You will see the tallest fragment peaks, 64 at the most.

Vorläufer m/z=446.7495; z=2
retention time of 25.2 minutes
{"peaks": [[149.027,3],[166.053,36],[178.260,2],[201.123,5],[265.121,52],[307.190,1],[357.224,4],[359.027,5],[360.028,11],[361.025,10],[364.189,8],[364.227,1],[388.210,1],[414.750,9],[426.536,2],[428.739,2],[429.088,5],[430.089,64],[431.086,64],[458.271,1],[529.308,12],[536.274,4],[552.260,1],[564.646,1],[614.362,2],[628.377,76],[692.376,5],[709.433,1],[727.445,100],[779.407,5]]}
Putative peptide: ISRTAVVM[Oxidation]
Est. probability: 99%
Competing matches: nothing close
Modified residues: oxidation on M8
Monoisotopic mass: 891.4848 Da
Precursor mass error: -0.4 ppm
Protein: Splicing factor 3B subunit 1 (SF3B1, O75533)
Protein's organism: Homo sapiens
Measured neutral mass: 891.484 Da
Order taken from the database: none
Fragment ions: 166.053 [y1]; 265.121 [y2]; 364.189 [y3]; 536.274 [y5]; 692.376 [y6]; 779.407 [y7]; 201.123 [b2]; 357.224 [b3]; 458.271 [b4]; 529.308 [b5]; 628.377 [b6]; 727.445 [b7]; 364.227 [b7²⁺]; 709.433 [b7-H2O]; 414.750 [parent-CH4SO²⁺]

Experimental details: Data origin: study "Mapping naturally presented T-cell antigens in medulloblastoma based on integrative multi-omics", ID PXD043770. Species: Homo sapiens. Experimental condition: material: brain tumor tissue; clinical group: medulloblastoma; extract: HLA class I immunoprecipitation (W6/32). The peptides under study were measured in the absence of a protease digestion step. Data were collected with CID fragmentation on Orbitrap Fusion Lumos.